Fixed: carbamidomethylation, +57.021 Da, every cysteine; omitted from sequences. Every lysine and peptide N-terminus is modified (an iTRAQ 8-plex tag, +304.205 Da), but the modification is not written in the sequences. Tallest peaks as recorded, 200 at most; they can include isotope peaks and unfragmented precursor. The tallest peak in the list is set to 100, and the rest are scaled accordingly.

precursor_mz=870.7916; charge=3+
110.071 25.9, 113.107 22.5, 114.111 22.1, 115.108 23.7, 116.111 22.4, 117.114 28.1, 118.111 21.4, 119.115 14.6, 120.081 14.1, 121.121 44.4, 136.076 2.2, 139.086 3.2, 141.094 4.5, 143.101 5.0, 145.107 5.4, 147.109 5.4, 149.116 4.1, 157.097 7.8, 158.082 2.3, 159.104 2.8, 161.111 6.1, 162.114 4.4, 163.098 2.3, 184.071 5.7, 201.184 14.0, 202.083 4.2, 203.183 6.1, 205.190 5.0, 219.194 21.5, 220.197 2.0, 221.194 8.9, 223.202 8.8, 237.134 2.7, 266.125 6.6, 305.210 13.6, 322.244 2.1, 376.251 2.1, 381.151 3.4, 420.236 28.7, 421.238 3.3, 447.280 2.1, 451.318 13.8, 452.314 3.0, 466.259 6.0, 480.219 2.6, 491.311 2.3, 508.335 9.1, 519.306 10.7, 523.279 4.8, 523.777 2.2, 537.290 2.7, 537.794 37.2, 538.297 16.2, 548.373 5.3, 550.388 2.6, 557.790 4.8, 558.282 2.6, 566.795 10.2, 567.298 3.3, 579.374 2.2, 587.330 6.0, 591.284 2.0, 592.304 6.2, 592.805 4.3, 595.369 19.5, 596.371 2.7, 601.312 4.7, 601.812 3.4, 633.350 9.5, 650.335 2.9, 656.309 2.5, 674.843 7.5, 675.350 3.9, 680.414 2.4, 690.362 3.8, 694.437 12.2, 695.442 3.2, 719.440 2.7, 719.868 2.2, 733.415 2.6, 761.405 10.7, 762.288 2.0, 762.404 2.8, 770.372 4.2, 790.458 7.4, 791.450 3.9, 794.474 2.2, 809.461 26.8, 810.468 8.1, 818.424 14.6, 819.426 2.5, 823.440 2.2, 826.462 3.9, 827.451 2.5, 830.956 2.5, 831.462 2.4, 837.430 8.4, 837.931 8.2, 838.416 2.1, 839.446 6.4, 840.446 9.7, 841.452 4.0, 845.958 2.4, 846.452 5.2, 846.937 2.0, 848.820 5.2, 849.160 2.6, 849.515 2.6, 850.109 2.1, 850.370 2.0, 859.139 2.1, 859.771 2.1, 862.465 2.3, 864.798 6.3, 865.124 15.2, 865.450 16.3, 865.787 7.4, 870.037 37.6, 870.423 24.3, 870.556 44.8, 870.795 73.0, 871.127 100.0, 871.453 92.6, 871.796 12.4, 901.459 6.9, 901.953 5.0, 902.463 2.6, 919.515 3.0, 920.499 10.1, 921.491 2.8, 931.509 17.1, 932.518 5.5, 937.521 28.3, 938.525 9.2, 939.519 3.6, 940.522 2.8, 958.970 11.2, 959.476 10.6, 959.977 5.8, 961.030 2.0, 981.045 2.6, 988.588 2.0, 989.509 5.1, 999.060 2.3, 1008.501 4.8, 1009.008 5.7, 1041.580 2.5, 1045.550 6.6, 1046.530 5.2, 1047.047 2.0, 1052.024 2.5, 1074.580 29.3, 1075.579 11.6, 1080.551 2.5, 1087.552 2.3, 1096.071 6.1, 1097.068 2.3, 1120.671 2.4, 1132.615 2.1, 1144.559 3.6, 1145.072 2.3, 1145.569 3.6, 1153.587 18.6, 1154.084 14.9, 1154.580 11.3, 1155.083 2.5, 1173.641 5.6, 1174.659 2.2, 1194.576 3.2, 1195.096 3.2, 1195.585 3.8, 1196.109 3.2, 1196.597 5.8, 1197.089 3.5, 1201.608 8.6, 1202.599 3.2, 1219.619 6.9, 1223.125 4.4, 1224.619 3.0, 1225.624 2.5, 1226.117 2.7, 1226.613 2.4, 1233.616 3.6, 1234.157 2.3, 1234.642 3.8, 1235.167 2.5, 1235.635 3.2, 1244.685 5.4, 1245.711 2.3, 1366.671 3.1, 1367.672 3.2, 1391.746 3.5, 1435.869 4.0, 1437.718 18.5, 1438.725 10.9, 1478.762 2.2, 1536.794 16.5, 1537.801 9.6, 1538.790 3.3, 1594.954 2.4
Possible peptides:
1) DVNGAGINSSFAVHQDVSGK (99%)
Modifications: only the fixed ones; Chemical formula: C98[13C]14H180N32[15N]2O37; Calculated mass: 2609.3659 Da; Cleavages seen: 19 of 19; Measured neutral mass: 2609.353 Da; Order taken from the database: none
Assignments:
110.071 Imm-H
113.107 tag reporter
114.111 tag reporter
115.108 tag reporter
116.111 tag reporter
117.114 tag reporter
118.111 tag reporter
119.115 tag reporter
121.121 tag reporter
184.071 int NS-H2O
202.083 int NS
237.134 int VH
266.125 int HQ
305.210 whole tag
381.151 int HQD
420.236 b(1)+
421.238 b(1)+ iso1
451.318 y(1)+
480.219 int VHQD
491.311 a(2)+
508.335 y(2)+
519.306 b(2)+
537.794 y(7)++
538.297 y(7)++ iso1
587.330 y(8)++
595.369 y(3)+
596.371 y(3)+ iso1
633.350 b(3)+
690.362 b(4)+
694.437 y(4)+
695.442 y(4)+ iso1
733.415 a(5)+
761.405 b(5)+
762.404 b(5)+ iso1
791.450 y(5)-H2O+
809.461 y(5)+
810.468 y(5)+ iso1
818.424 b(6)+
819.426 b(6)+ iso1
837.430 b(14)++
837.931 b(14)++ iso1
840.446 y(13)++
864.798 prec-H2O+++
865.124 prec-NH3+++
870.795 prec+++
871.127 prec+++ iso1
901.459 b(15)++
901.953 b(15)++ iso1
919.515 y(6)-H2O+
920.499 y(6)-NH3+
931.509 b(7)+
932.518 b(7)+ iso1
937.521 y(6)+
938.525 y(6)+ iso1
958.970 b(16)++
959.476 b(16)++ iso1
959.977 b(16)++ iso2
989.509 y(17)++
1008.501 b(17)++
1009.008 b(17)++ iso1
1045.550 b(8)+
1046.530 y(18)++
1052.024 b(18)++
1074.580 y(7)+
1075.579 y(7)+ iso1
1087.552 y(19)-NH3++
1096.071 y(19)++
1173.641 y(8)+
1201.608 b(10)-H2O+
1219.619 b(10)+
1244.685 y(9)+
1366.671 b(11)+
1367.672 b(11)+ iso1
1391.746 y(10)+
1437.718 b(12)+
1438.725 b(12)+ iso1
1478.762 y(11)+
1536.794 b(13)+
1537.801 b(13)+ iso1

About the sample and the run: The sample was taken from Phaeodactylum tricornutum. Sample details: material: cells. Peptides were produced with trypsin as the protease. Spectra were acquired on LTQ Orbitrap Velos.